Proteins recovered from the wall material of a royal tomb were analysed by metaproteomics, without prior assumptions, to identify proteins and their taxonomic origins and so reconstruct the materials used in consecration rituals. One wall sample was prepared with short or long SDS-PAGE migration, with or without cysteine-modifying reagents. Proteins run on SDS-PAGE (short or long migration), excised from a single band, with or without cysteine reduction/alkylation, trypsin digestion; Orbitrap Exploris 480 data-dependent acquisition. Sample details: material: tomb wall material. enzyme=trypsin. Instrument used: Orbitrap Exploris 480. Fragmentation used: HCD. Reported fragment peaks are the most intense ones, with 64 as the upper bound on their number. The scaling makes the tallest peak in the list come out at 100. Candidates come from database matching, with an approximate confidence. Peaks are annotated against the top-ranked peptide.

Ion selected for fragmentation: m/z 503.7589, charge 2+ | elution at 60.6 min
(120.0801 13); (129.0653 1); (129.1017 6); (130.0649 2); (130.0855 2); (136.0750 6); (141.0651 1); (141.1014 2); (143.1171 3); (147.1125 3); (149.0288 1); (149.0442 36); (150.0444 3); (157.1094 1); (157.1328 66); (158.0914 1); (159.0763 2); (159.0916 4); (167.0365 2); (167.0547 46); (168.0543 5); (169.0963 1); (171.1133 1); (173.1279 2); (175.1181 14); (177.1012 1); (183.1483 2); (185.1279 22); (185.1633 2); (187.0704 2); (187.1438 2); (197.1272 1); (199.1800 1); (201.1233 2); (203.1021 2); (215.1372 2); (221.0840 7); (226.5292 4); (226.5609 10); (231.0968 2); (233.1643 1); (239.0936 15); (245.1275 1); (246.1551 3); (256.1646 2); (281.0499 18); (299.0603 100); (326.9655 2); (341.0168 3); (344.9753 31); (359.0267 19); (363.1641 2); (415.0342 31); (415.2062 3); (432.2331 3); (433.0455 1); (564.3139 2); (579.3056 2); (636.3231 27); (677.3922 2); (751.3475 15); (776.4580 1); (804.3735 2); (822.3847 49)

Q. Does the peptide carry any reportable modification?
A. Modifications to report: none.

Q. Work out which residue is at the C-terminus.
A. Arginine [R].

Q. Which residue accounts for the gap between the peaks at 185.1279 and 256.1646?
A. The step is 71.0367; alanine (A) has residue mass 71.0371 and matches it.

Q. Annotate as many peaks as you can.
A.
175.1181: y1
246.1551: y2
432.2331: y3
579.3056: y4
636.3231: y5
751.3475: y6
822.3847: y7
185.1279: b2
256.1646: b3
157.1094: y1-H2O
158.0914: y1-NH3
415.2062: y3-NH3
804.3735: y7-H2O
157.1328: a2
120.0801: Imm-F
159.0916: Imm-W

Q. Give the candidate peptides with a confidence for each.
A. AIADGFWAR, probability 99%

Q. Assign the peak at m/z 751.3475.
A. What appears at m/z 751.3475 is y6, namely the last 6 residues (DGFWAR), charge 1+.